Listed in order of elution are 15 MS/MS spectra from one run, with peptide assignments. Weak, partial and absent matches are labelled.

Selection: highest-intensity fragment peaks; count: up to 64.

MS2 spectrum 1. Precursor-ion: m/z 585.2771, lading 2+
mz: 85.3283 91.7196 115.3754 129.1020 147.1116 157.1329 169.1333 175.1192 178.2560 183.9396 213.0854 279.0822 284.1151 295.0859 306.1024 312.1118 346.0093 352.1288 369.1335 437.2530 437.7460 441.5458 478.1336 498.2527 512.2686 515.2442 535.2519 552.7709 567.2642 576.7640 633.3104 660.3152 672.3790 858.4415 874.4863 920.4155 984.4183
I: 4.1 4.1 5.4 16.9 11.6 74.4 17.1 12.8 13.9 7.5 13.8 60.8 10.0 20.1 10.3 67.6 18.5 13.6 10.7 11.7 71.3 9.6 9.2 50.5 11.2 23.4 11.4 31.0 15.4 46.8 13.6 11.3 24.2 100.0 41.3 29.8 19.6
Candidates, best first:
- C[+71.0371]HGEGVQVNR (0.85)
Neutral mass: 1168.540 Da
What each peak is: 858.4415 = y8, 312.1118 = b2, 498.2527 = y9++, 576.7640 = parent-NH3++, 672.3790 = y6, 175.1192 = y1, 369.1335 = b3, 284.1151 = a2

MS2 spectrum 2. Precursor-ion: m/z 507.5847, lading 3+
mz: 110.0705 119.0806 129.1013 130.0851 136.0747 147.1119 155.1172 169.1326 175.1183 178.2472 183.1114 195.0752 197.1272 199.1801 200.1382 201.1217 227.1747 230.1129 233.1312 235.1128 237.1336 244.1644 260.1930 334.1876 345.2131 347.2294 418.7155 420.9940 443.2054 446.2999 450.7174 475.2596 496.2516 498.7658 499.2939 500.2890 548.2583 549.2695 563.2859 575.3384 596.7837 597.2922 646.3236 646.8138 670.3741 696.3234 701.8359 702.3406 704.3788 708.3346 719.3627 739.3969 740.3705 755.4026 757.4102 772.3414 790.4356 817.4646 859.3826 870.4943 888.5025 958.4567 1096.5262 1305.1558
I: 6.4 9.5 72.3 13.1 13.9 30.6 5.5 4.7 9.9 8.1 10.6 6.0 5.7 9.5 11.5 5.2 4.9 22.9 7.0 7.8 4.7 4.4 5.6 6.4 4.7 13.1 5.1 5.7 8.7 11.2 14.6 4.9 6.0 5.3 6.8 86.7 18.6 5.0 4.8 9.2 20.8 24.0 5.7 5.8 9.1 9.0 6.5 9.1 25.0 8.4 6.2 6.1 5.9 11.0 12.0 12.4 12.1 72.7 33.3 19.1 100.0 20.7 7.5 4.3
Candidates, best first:
- TQVPHVYTM(+31.99)SPTK (0.85)
Chemical formula: C66H105N17O22S
Neutral mass: 1519.732 Da
Stretches of unproven order: T1-Q2, T8-S10, P11-T12
What each peak is: 129.1013 = y1-H2O, 859.3826 = y7, 147.1119 = y1, 230.1129 = b2, 596.7837 = y10++, 958.4567 = y8, 548.2583 = y9++, 136.0747 = immonium Y, 130.0851 = y1-NH3, 702.3406 = y12-NH3++ 13C, 696.3234 = y6, 701.8359 = y12-NH3++, 110.0705 = immonium H, 334.1876 = internal-VPH, 646.3236 = y11++, 563.2859 = b5, 345.2131 = y3

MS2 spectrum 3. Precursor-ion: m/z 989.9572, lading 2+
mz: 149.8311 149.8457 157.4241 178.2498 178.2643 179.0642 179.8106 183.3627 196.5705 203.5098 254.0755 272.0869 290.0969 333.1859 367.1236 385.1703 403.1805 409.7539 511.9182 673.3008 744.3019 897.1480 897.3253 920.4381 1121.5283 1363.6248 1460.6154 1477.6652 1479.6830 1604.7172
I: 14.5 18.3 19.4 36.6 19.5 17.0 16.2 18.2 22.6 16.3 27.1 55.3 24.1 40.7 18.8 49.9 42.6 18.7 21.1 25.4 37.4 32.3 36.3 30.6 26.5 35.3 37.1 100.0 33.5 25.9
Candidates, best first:
- DSSLVNGNANSGGGTSIN(+0.98)GTR (0.85)
Chemical formula: C76H127N27O35
Neutral mass: 1977.900 Da
Stretches of unproven order: D1-S3, G7-A9, N10-S11, G12-N18, G19-R21
What each peak is: 1477.6652 = y16, 272.0869 = b3-H2O, 385.1703 = b4-H2O, 403.1805 = b4, 333.1859 = y3, 1460.6154 = y16-NH3, 1363.6248 = y15, 920.4381 = y10, 1121.5283 = y12, 673.3008 = y15-H2O++, 290.0969 = b3

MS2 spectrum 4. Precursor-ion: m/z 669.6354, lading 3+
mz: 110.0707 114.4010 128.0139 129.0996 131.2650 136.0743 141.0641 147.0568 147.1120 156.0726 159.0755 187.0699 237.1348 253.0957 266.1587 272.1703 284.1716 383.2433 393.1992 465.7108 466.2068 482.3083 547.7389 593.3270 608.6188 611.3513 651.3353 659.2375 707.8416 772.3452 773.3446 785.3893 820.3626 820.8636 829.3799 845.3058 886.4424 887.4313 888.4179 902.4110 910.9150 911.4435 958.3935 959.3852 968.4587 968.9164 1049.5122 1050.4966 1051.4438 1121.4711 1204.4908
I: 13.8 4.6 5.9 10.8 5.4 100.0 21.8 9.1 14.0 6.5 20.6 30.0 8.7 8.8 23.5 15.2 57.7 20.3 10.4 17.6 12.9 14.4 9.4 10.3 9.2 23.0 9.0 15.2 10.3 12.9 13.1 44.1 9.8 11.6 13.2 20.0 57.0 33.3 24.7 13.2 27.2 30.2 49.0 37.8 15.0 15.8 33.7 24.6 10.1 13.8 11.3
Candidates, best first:
- ADYES[+27.9949]HNLYTC[+71.0371]EVVHK (0.35)
Neutral mass: 2005.884 Da
What each peak is: 136.0743 = immonium Y, 284.1716 = y2, 886.4424 = y7, 958.3935 = b8, 785.3893 = y6, 1049.5122 = y8, 187.0699 = b2, 910.9150 = y14++, 266.1587 = y2-H2O, 611.3513 = y5, 159.0755 = a2, 383.2433 = y3, 845.3058 = b7, 482.3083 = y4, 147.1120 = y1, 1121.4711 = b9, 110.0707 = immonium H, 902.4110 = y14-NH3++, 829.3799 = y13++, 820.8636 = y13-NH3++, 1204.4908 = b10-H2O, 393.1992 = y6++, 237.1348 = internal-VH

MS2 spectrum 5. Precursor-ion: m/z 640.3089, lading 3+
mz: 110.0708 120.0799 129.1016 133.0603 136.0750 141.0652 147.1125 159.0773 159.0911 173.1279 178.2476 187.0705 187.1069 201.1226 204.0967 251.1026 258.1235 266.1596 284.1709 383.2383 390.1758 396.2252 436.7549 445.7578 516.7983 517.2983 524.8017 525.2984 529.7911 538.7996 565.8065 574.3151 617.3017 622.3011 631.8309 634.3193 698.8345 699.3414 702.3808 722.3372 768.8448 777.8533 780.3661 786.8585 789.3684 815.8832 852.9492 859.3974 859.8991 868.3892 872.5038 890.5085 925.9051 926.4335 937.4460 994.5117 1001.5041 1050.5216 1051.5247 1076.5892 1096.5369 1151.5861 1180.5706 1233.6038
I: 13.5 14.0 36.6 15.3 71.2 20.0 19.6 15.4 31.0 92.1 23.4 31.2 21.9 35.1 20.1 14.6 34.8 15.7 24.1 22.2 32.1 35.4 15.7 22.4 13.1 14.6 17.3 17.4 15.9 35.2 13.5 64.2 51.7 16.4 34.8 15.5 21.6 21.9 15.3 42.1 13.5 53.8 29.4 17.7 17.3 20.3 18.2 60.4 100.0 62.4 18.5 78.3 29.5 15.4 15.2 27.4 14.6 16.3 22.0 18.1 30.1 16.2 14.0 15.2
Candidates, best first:
- SLSAYYHGLHLEEENR via the M+1 peak (0.99)
Chemical formula: C84H124N24O28
Neutral mass: 1917.905 Da (M+1 peak)
Stretches of unproven order: S1-L2, G8-L9, L11-R16
What each peak is: 859.8991 = y14++ 13C, 173.1279 = a2, 136.0750 = immonium Y, 859.3974 = y14++, 617.3017 = y10++, 201.1226 = b2, 1096.5369 = y9, 780.3661 = y12++, 699.3414 = y11++ 13C, 698.8345 = y11++, 815.8832 = y13++, 789.3684 = y6, 926.4335 = y7, 1233.6038 = y10, 110.0708 = immonium H

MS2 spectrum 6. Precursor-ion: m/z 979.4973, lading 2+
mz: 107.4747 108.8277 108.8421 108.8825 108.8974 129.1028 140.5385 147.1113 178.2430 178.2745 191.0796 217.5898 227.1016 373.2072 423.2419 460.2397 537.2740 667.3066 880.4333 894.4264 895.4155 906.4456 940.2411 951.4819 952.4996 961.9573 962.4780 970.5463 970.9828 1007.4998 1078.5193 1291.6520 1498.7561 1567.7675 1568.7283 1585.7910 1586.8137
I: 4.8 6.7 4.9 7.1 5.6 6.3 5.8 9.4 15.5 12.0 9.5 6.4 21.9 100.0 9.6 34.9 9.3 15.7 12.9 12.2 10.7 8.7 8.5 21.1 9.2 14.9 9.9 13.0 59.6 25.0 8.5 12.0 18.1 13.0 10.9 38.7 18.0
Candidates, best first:
- KGSKEDNLIASGYLSPEK plus a sodium ion in place of a proton (+21.982 Da), site not determined (0.40)
Neutral mass: 1956.980 Da
What each peak is: 373.2072 = y3, 970.9828 = parent-NH3++, 1585.7910 = b15, 460.2397 = y4, 1007.4998 = b9, 227.1016 = internal-PE, 951.4819 = y9, 1498.7561 = b14, 667.3066 = b6, 1567.7675 = b15-H2O, 880.4333 = y8, 894.4264 = b8, 1568.7283 = b15-NH3, 147.1113 = y1, 906.4456 = b17++, 129.1028 = y1-H2O

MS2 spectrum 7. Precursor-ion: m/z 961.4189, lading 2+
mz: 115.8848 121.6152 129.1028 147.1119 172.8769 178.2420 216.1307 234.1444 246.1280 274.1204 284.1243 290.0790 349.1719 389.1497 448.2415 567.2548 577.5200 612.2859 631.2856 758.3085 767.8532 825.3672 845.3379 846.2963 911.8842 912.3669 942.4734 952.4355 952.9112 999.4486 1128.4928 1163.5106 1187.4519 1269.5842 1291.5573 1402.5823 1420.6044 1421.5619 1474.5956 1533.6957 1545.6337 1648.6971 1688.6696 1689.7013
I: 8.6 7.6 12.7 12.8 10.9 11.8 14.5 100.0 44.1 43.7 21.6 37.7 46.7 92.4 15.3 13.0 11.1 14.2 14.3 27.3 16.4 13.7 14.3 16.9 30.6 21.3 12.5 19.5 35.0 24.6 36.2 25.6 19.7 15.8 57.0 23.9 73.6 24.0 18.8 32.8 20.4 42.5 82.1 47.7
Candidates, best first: no peptide assigned
Neutral mass: 1920.823 Da

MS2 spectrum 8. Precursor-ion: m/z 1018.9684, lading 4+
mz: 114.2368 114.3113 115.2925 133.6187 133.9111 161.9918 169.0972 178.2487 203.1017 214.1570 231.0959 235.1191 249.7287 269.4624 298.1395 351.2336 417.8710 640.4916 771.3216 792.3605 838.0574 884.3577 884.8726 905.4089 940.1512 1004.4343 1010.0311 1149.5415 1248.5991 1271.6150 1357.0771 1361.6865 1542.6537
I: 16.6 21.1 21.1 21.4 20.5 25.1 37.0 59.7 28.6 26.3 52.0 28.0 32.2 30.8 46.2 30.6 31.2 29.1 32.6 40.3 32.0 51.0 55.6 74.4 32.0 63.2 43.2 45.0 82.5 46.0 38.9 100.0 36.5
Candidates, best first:
- TEILPHVN[+0.9840]DEVLPAEYELNQPEPEHC[+71.0371]PGPESDM[+15.9949]AGK (0.50)
Neutral mass: 4071.844 Da
What each peak is: 1361.6865 = b12, 1248.5991 = b11, 1004.4343 = y10, 231.0959 = b2, 884.3577 = y16++, 298.1395 = internal-PAE, 1149.5415 = b10, 771.3216 = y14++, 203.1017 = a2

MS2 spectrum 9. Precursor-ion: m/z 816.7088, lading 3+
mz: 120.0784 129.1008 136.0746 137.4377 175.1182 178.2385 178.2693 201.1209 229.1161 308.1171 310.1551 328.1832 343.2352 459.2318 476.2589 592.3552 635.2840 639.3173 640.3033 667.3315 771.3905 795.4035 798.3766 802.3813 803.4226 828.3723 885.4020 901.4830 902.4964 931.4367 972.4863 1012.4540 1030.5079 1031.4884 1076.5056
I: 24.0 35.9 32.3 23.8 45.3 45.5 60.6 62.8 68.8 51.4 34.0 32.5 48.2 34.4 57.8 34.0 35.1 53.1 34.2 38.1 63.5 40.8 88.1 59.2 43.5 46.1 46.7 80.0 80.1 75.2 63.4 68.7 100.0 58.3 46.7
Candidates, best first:
- YHGEVEIGC[+71.0371]DGSVVEYYPGFR via the M+1 peak (0.90)
Neutral mass: 2447.105 Da (M+1 peak)
What each peak is: 1030.5079 = y8, 931.4367 = y7, 802.3813 = y6, 476.2589 = y4, 639.3173 = y5, 885.4020 = b8, 828.3723 = b7, 175.1182 = y1, 459.2318 = y4-NH3, 328.1832 = internal-VVE, 136.0746 = immonium Y, 120.0784 = immonium F

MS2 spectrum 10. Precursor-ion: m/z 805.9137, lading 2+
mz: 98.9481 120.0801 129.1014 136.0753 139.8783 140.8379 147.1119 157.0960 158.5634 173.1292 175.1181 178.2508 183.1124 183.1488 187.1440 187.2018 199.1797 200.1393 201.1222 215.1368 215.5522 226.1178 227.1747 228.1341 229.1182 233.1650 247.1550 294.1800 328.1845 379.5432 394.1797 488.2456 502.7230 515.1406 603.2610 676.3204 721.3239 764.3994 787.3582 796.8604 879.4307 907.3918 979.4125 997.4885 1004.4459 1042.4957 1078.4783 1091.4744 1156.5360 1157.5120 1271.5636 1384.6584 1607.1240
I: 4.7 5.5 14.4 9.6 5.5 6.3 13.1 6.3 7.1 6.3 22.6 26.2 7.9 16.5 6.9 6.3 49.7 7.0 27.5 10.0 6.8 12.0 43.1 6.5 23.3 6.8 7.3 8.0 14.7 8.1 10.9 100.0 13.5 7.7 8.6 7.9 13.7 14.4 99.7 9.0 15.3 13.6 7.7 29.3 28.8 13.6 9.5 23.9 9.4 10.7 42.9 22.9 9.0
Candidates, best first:
- ILLN(+0.98)NYDYGHLFK (0.75)
- ILLNN(+0.98)YDYGHLFK (0.25)
Neutral mass: 1609.813 Da
What each peak is for the first candidate: 199.1797 = a2, 227.1747 = b2, 1271.5636 = y10, 1384.6584 = y11, 879.4307 = y7, 764.3994 = y6, 129.1014 = y1-H2O, 1042.4957 = y8, 147.1119 = y1, 136.0753 = immonium Y, 1156.5360 = y9, 294.1800 = y2, 120.0801 = immonium F

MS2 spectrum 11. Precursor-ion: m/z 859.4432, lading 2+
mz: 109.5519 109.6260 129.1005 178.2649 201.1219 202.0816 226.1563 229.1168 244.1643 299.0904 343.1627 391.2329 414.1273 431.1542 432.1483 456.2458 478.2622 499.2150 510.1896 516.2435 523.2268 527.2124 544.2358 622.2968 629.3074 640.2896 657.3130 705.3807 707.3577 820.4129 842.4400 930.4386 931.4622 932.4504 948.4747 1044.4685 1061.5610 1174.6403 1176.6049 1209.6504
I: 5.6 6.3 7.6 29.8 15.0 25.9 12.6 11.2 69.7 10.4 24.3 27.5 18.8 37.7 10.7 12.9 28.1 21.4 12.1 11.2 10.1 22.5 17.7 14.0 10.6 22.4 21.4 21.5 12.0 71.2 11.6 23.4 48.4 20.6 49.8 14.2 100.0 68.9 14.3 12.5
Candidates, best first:
- SNNDLLLQN(+0.98)NISFPK (0.85)
- SNNDLLLQNN(+0.98)ISFPK (0.10)
Chemical formula: C75H120N20O26
Neutral mass: 1716.872 Da
Stretches of unproven order: S1-N2, N3-D4, N10-I11, P14-K15
What each peak is for the first candidate: 1061.5610 = y9, 820.4129 = y7, 244.1643 = y2, 1174.6403 = y10, 948.4747 = y8, 931.4622 = y8-NH3, 431.1542 = b4, 478.2622 = y4, 391.2329 = y3, 202.0816 = b2, 527.2124 = b5-NH3, 640.2896 = b6-NH3, 705.3807 = y6, 657.3130 = b6, 414.1273 = b4-NH3, 544.2358 = b5, 201.1219 = internal-IS, 456.2458 = internal-NDLL, 226.1563 = y2-H2O, 229.1168 = internal-DL, 129.1005 = y1-H2O

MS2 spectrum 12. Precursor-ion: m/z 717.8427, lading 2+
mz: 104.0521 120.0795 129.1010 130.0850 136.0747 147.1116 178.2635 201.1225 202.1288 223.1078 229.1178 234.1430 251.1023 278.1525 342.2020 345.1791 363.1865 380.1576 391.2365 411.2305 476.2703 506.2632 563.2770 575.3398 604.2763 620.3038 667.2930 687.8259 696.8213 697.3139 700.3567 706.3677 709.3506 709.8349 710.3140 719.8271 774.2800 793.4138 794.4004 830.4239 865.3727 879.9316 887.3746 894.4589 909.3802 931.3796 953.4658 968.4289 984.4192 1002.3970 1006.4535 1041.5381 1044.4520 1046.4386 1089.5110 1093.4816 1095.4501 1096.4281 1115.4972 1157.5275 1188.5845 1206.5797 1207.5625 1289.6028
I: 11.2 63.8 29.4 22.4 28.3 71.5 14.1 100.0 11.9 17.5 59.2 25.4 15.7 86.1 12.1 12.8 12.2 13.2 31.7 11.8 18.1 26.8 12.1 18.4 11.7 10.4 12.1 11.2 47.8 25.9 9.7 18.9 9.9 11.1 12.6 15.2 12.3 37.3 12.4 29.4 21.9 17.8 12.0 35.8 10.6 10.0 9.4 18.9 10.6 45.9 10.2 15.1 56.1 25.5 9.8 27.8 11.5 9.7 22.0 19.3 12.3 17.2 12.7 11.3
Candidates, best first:
- DILSVDYTDIMK and a sodium ion in place of a proton (+21.982 Da), position not fixed by the fragments (0.90)
Neutral mass: 1433.671 Da
What each peak is: 201.1225 = a2, 278.1525 = y2, 147.1116 = y1, 229.1178 = b2, 1044.4520 = b9, 391.2365 = y3, 129.1010 = y1-H2O, 136.0747 = immonium Y, 1093.4816 = y9, 506.2632 = y4, 130.0850 = y1-NH3, 1157.5275 = b10, 342.2020 = b3, 104.0521 = immonium M, 1006.4535 = y8

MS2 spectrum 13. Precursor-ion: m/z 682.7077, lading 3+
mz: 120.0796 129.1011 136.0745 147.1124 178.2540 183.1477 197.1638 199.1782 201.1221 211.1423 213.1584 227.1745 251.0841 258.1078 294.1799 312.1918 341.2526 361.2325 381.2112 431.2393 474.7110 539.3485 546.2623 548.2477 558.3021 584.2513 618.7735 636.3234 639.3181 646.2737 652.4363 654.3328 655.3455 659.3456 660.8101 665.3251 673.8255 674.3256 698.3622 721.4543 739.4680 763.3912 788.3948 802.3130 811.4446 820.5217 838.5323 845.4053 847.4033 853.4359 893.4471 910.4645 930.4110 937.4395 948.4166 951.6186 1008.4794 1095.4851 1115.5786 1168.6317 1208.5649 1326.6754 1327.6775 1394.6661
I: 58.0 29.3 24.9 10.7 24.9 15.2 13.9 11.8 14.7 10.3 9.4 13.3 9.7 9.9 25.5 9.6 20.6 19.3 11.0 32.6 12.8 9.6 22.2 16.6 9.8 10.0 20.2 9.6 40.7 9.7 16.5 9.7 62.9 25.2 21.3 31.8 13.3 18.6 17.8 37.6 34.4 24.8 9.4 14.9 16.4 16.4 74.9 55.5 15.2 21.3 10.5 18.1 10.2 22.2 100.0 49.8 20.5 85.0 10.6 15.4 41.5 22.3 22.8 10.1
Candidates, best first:
- KVLPTLSVLFCGEIDHFK (0.90)
Neutral mass: 2045.101 Da
What each peak is: 948.4166 = y8, 1095.4851 = y9, 838.5323 = b8, 120.0796 = immonium F, 845.4053 = y7, 951.6186 = b9, 1208.5649 = y10, 721.4543 = b7-H2O, 739.4680 = b7, 431.2393 = y3, 129.1011 = y1-H2O, 294.1799 = y2, 659.3456 = y5, 546.2623 = y4, 853.4359 = y15++, 341.2526 = b3, 361.2325 = b7-H2O++, 548.2477 = y9++, 652.4363 = b6, 820.5217 = b8-H2O, 201.1221 = internal-LS, 474.7110 = y8++, 147.1124 = y1, 211.1423 = b2-NH3, 930.4110 = y8-H2O, 1394.6661 = y12, 251.0841 = internal-FC, 654.3328 = y11++, 312.1918 = internal-LPT, 539.3485 = b5, 788.3948 = y6, 213.1584 = internal-VL

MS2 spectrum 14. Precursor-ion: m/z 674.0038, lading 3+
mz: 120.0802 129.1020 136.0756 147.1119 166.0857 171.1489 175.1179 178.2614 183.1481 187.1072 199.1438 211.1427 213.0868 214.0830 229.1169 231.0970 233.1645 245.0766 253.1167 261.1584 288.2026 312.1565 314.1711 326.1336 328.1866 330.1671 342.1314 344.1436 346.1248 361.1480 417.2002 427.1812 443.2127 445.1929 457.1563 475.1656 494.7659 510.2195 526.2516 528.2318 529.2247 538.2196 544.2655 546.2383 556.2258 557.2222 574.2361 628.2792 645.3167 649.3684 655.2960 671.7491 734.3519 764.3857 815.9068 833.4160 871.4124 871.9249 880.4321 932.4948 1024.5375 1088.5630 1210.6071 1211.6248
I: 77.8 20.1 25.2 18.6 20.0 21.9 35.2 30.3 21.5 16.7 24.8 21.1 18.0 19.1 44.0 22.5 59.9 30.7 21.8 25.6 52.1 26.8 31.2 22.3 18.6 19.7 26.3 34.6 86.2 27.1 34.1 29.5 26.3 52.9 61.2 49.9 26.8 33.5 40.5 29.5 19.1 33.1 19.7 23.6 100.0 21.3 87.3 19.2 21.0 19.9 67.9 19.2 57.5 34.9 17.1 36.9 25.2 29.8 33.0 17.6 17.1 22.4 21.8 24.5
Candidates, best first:
- FLEPWHADIFDFVDIR (0.99)
Chemical formula: C98H134N22O25
Neutral mass: 2018.990 Da
Cleavage: one end was not made by the enzyme
Stretches of unproven order: F1-L2, P4-H6, A7-D8, I9-F10, F12-D14
What each peak is: 120.0802 = immonium F, 233.1645 = a2, 288.2026 = y2, 175.1179 = y1, 764.3857 = y6, 880.4321 = y14++, 871.9249 = y14-NH3++, 261.1584 = b2, 871.4124 = y14-H2O++, 1210.6071 = y10, 649.3684 = y5, 328.1866 = internal-VDI, 815.9068 = y13++, 1024.5375 = y8

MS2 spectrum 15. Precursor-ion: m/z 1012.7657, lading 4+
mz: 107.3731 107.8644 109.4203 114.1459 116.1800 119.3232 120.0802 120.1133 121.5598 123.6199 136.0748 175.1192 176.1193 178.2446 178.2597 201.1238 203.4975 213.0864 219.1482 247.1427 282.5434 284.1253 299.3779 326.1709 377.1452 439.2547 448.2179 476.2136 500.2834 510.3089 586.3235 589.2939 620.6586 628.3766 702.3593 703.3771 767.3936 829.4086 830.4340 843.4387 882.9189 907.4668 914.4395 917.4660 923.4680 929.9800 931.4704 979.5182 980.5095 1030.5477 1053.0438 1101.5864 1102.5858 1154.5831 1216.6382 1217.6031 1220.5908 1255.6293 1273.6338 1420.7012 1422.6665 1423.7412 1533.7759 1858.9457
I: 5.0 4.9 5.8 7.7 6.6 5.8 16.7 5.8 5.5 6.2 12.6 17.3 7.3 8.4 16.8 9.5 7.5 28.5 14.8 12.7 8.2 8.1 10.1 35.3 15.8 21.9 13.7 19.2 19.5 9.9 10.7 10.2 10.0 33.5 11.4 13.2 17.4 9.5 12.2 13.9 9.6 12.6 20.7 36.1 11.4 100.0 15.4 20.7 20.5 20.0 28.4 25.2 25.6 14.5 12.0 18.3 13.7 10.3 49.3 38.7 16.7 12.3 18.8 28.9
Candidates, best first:
- FN(+0.98)NVLLTADKFASAGYMVFVPDILFGDAISSDKPIDR (0.55)
- FNN(+0.98)VLLTADKFASAGYMVFVPDILFGDAISSDKPIDR (0.45)
Neutral mass: 4047.034 Da
What each peak is for the first candidate: 929.9800 = y17++, 1273.6338 = y12, 1420.7012 = y13, 917.4660 = y8, 326.1709 = internal-PDI, 628.3766 = y5, 1858.9457 = y17, 213.0864 = internal-PD, 1053.0438 = y19++, 1102.5858 = y20++, 1101.5864 = y10, 439.2547 = internal-PDIL, 914.4395 = b17-NH3++, 979.5182 = y18++, 1030.5477 = y9, 500.2834 = y4, 476.2136 = b4, 1533.7759 = y14, 767.3936 = y14++, 175.1192 = y1, 120.0802 = immonium F, 377.1452 = b3, 219.1482 = internal-VF-CO, 448.2179 = a4, 247.1427 = internal-VF, 136.0748 = immonium Y, 830.4340 = y7, 702.3593 = y19+++, 586.3235 = internal-PDILF, 1255.6293 = y12-H2O, 589.2939 = b5, 201.1238 = internal-IS

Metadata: Sample conditions: organism: Saccharomyces cerevisiae. The digestion used trypsin. Spectra were acquired by HCD fragmentation.